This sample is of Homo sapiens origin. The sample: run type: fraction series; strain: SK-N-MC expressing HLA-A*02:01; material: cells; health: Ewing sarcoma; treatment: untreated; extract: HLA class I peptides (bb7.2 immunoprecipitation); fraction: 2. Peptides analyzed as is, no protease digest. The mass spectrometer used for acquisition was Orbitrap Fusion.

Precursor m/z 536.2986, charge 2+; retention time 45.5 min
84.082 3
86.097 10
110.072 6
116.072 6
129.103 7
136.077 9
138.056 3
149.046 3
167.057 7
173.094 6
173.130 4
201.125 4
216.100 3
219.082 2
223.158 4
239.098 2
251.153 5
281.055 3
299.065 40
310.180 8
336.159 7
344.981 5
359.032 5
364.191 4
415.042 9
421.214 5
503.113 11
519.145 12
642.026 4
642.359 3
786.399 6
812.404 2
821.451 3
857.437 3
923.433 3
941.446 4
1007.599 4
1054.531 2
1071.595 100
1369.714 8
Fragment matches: 821.451 -> y7+, 251.153 -> b2+, 812.404 -> b7+, 223.158 -> a2+, 84.082 -> imm. K-NH3, 86.097 -> imm. L/I, 110.072 -> imm. H
Leading candidate: HLIEM(ox)ATKL
How sure: 0.90
Close rivals: none found
Mods: oxidation on M5
Elemental formula: C47H82N12O14S
Calculated monoisotopic mass: 1070.5794 Da
Precursor error: +3.0 ppm
Intensity explained: 10%
Bonds covered: 2 of 8
From protein: Unconventional myosin-Ib (MYO1B, O43795)
Neutral mass: 1070.583 Da
Order taken from the database: H1-L2, I3-T7, K8-L9